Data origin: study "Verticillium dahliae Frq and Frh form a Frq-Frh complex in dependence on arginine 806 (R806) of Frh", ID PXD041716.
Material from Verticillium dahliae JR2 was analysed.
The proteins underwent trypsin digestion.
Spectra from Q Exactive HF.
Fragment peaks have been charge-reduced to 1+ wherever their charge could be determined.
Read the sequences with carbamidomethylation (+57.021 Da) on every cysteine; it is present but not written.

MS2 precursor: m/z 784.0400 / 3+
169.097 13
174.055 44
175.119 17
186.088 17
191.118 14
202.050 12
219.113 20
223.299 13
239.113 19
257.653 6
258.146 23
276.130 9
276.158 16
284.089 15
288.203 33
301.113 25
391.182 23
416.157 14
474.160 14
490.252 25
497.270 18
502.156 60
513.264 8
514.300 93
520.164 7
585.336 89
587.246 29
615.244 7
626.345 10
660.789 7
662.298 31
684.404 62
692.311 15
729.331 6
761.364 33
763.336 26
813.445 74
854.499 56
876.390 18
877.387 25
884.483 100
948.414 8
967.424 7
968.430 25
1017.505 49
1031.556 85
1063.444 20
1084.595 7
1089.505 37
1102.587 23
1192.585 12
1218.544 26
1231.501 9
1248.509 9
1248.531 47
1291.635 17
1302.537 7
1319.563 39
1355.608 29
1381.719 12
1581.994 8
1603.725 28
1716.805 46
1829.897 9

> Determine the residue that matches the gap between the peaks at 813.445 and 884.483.
The step is 71.038; alanine (A) has residue mass 71.037 and matches it.

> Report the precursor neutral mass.
2349.098 Da, obtained as 3 × (m/z − 1.00728).

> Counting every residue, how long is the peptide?
The peptide has 21 residues.

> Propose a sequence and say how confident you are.
- YHDYLANADNAAFAEVAPELR (0.99)

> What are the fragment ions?
y1+ = 175.119 | y2+ = 288.203 | y4+ = 514.300 | y4++ = 257.653 | y5+ = 585.336 | y6+ = 684.404 | y7+ = 813.445 | y8+ = 884.483 | y9+ = 1031.556 | y10+ = 1102.587 | b3+ = 416.157 | b5+ = 692.311 | b6+ = 763.336 | b7+ = 877.387 | b8+ = 948.414 | b9+ = 1063.444 | b11+ = 1248.531 | b12+ = 1319.563 | b18++ = 967.424 | y4-NH3+ = 497.270 | y10-H2O+ = 1084.595 | b11-NH3+ = 1231.501 | b12-NH3+ = 1302.537 | int(AP) = 169.097 | int(AN) = 186.088 | int(AF-CO) = 191.118 | int(AF) = 219.113 | int(NAD) = 301.113